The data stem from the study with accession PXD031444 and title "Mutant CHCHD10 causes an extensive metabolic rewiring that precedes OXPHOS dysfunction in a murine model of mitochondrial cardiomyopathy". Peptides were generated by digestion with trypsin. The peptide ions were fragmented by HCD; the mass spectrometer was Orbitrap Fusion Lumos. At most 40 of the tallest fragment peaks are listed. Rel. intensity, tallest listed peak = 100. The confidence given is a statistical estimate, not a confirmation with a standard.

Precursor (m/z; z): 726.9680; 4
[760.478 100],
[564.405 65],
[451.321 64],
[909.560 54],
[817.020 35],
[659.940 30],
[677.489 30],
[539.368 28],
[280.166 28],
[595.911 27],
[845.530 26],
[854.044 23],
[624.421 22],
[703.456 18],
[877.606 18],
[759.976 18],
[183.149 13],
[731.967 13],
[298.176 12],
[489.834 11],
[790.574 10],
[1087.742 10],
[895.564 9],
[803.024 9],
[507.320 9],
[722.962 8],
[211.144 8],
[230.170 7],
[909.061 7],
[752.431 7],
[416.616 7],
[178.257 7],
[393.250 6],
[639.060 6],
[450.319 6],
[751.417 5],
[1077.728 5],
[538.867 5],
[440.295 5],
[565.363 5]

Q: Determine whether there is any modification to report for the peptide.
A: Yes. Reportable: a TMTpro tag on the N-terminus, a TMTpro tag on K2 and a TMTpro tag on K21.

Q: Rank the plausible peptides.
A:
#1 (tmtpro)-AK(tmtpro)VAVLGASGGIGQPLSLLLK(tmtpro) - 0.99

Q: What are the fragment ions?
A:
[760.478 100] [b11++],
[564.405 65] [y2],
[451.321 64] [y1],
[909.560 54] [b14++],
[817.020 35] [b12++],
[659.940 30] [b8++],
[677.489 30] [y3],
[539.368 28] [b5++],
[280.166 28] [internal-PLS-H2O],
[595.911 27] [b6++],
[845.530 26] [b13++],
[854.044 23] [unassigned],
[624.421 22] [b7++],
[703.456 18] [b9++],
[877.606 18] [y5],
[759.976 18] [unassigned],
[183.149 13] [internal-PL-CO],
[731.967 13] [b10++],
[298.176 12] [internal-PLS],
[489.834 11] [b4++],
[790.574 10] [y4],
[1087.742 10] [y7],
[895.564 9] [unassigned],
[803.024 9] [unassigned],
[507.320 9] [unassigned],
[722.962 8] [b10-H2O++],
[211.144 8] [internal-PL],
[230.170 7] [unassigned],
[909.061 7] [unassigned],
[752.431 7] [unassigned],
[416.616 7] [unassigned],
[178.257 7] [unassigned],
[393.250 6] [unassigned],
[639.060 6] [unassigned],
[450.319 6] [unassigned],
[751.417 5] [unassigned],
[1077.728 5] [b5],
[538.867 5] [unassigned],
[440.295 5] [unassigned],
[565.363 5] [unassigned]

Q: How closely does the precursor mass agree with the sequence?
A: Calculation gives m/z 726.9662, hence an error of +2.5 ppm.

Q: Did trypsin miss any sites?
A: The chain stayed uncut after K2, which makes 1.

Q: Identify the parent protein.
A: Malate dehydrogenase, mitochondrial (Mdh2, P08249), residues 25 to 45.

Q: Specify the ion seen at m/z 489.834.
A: m/z 489.834 represents b4++, namely the first 4 residues (AKVA), charge 2+.